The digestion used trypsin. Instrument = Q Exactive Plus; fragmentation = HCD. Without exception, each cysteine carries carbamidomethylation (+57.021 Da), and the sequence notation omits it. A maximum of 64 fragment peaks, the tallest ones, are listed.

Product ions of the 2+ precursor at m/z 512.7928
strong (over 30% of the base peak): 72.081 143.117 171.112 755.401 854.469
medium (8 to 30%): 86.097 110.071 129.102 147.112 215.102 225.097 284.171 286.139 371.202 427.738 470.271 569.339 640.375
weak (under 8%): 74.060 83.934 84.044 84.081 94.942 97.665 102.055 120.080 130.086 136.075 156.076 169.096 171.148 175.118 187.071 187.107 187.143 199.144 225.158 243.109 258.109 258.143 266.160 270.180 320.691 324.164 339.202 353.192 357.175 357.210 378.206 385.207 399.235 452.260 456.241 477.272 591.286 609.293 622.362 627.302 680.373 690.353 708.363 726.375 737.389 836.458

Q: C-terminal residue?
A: Lysine (K).

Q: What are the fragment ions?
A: 72.081 Imm-V; 84.081 Imm-K-17; 110.071 Imm-H; 129.102 y1-18; 130.086 y1-17; 143.117 a2; 147.112 y1; 169.096 int(VS-18); 171.112 b2; 171.148 int(VV-28); 187.071 int(DA); 187.107 int(VS); 199.144 int(VV); 215.102 int(VD); 225.097 int(SH); 266.160 y2-18; 270.180 b3; 284.171 y2; 286.139 int(VDA); 320.691 y6(2+); 324.164 int(VSH); 353.192 y3-18; 357.210 a4; 371.202 y3; 378.206 y7(2+); 385.207 b4; 427.738 y8(2+); 452.260 y4-18; 456.241 b5; 470.271 y4; 477.272 y9(2+); 569.339 y5; 622.362 y6-18; 640.375 y6; 737.389 y7-18; 755.401 y7; 836.458 y8-18; 854.469 y8

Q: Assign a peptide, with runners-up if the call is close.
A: AVVDAVVSHK
Probability: 99%

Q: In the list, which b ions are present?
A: b2, b3, b4 and b5.

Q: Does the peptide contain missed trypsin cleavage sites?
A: No, none.

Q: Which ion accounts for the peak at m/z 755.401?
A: m/z 755.401 = y7; the last 7 residues (DAVVSHK), charge 1+.

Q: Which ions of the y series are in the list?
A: y1, y2, y3, y4, y5, y6, y7, y8 and y9.